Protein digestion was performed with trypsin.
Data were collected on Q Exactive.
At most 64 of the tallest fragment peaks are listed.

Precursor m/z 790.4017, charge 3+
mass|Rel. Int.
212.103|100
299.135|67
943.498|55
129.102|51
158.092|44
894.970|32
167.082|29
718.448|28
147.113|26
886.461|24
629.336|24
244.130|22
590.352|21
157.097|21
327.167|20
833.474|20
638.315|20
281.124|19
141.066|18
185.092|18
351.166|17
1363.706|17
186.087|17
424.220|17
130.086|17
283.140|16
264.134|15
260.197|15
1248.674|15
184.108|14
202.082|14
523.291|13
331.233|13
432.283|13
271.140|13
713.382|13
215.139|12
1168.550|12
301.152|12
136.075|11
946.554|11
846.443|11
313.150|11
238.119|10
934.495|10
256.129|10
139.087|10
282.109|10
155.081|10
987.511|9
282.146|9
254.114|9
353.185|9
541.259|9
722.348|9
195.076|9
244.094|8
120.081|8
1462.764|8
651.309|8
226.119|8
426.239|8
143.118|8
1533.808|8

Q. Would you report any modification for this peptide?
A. Modifications to report: none.

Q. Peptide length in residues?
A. Number of residues: 24.

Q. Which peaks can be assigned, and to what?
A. 147.11: y1; 260.20: y2; 331.23: y3; 432.28: y4; 590.35: y6; 718.45: y7; 833.47: y8; 946.55: y9; 1248.67: y12; 1363.71: y13; 1462.76: y14; 1533.81: y15; 846.44: y17²⁺; 894.97: y18²⁺; 943.50: y19²⁺; 186.09: b2; 283.14: b3; 129.10: y1-H2O; 130.09: y1-NH3; 886.46: y18-NH3²⁺; 934.50: y19-H2O²⁺; 158.09: a2; 226.12: ATA-H2O internal; 238.12: PSA-H2O internal; 244.13: ATA internal; 256.13: PSA internal; 264.13: SPP-H2O internal; 281.12: PNS-H2O internal; 282.15: SPP internal; 299.14: PNS internal; 327.17: PSAA internal; 353.19: PPSA internal; 424.22: PPSAA internal; 523.29: PPSAAV internal; 541.26: PSAAVD internal

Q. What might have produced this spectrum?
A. {"NAPNSPPSAAVDSNTLDKSATALK": "99%"}

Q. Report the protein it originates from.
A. Nephrocystin 3-like N-terminal domain-containing protein (CC77DRAFT_972484, A0A177D8A3, Alternaria alternata), residues 2193 to 2216 (shared; other genes: 1).